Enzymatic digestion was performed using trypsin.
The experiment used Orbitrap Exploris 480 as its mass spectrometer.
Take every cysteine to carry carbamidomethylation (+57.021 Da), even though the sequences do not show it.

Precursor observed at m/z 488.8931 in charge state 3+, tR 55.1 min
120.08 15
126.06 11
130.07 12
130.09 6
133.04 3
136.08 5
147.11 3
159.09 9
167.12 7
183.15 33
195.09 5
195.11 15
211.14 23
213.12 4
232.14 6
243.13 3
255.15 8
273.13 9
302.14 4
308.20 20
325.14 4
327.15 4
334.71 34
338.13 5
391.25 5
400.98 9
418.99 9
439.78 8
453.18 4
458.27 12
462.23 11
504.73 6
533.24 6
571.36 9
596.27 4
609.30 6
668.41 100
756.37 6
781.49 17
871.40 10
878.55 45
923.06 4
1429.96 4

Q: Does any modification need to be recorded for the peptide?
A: No, nothing to report.

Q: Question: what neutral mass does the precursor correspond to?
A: That works out to 1463.657 Da: (m/z − 1.00728) × 3.

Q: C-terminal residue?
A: R, arginine.

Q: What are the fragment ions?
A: 232.14 y2, 462.23 y4, 609.30 y5, 756.37 y6, 871.40 y7, 504.73 y8(2+), 533.24 y9(2+), 273.13 a2, 120.08 immonium F, 159.09 immonium W

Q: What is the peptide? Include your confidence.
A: NWVGHDFFTEGR
Chance of being right: 99%